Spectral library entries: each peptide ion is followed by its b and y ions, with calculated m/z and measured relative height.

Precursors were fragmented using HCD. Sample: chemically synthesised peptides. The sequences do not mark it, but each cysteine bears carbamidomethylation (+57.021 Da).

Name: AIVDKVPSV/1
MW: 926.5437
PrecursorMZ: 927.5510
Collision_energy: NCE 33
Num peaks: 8
185.128 35 b2
284.197 15 b3
302.171 15 y3
399.224 30 b4
401.239 4 y4
527.319 21 b5
626.387 100 b6
723.440 3 b7

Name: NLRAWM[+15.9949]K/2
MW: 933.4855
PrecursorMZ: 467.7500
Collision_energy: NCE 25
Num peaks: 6
147.113 100 y1
294.148 25 y2
394.697 25 b6(2+)
641.352 75 b5
707.366 25 y5
788.387 100 b6

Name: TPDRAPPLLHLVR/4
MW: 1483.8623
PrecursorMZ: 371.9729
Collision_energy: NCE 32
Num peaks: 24
175.119 33 y1
235.622 2 b4(2+)
262.669 71 y4(2+)
271.140 4 b5(2+)
274.187 28 y2
319.211 11 y5(2+)
319.666 2 b6(2+)
368.193 2 b7(2+)
375.753 3 y6(2+)
387.271 79 y3
391.252 5 y10(3+)
424.279 12 y7(2+)
429.595 7 y11(3+)
461.945 15 y12(3+)
470.236 4 b4
472.806 8 y8(2+)
524.330 100 y4
541.273 6 b5
586.375 1 y10(2+)
637.414 55 y5
643.888 4 y11(2+)
750.498 16 y6
847.551 10 y7
944.604 2 y8

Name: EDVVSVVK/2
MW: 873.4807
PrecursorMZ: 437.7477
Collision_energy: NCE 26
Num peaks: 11
147.113 12 y1
245.077 12 b2
246.181 17 y2
266.179 3 y5(2+)
315.713 7 y6(2+)
344.145 3 b3
345.250 8 y3
432.282 100 y4
531.350 67 y5
630.419 22 y6
745.445 6 y7

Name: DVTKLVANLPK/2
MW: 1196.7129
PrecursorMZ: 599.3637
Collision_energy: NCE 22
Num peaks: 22
147.113 2 y1
215.103 21 b2
244.166 95 y2
316.150 17 b3
357.250 11 y3
441.792 23 y8(2+)
444.245 14 b4
471.293 11 y4
477.785 2 b9(2+)
492.316 100 y9(2+)
526.311 2 b10(2+)
541.850 37 y10(2+)
542.330 43 y5
557.329 31 b5
641.398 50 y6
656.398 20 b6
727.435 9 b7
754.482 57 y7
841.478 6 b8
882.577 11 y8
954.562 28 b9
983.625 11 y9

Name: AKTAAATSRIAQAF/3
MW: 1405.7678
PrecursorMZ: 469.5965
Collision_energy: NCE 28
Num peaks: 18
166.086 100 y1
200.139 22 b2
237.123 27 y2
301.187 5 b3
308.177 1 b7(2+)
365.182 1 y3
372.224 5 b4
396.722 3 y7(2+)
429.743 9 b9(2+)
443.261 7 b5
486.285 9 b10(2+)
514.298 6 b6
521.804 28 b11(2+)
585.833 57 b12(2+)
604.325 4 y12(2+)
615.346 1 b7
621.352 29 b13(2+)
792.436 2 y7

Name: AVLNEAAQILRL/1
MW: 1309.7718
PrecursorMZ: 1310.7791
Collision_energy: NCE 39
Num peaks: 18
171.113 75 b2
284.197 50 b3
288.203 50 y2
398.240 42 b4
401.287 46 y3
514.371 17 y4
527.282 96 b5
598.320 67 b6
642.430 12 y5
669.357 50 b7
713.467 21 y6
784.504 100 y7
797.415 42 b8
910.499 21 b9
913.547 12 y8
1027.589 12 y9
1140.674 4 y10
1179.684 25 b11

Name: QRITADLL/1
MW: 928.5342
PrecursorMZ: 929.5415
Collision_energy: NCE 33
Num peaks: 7
285.167 9 b2
398.251 4 b3
499.299 3 b4
570.336 5 b5
685.363 100 b6
798.447 11 b7
801.483 2 y7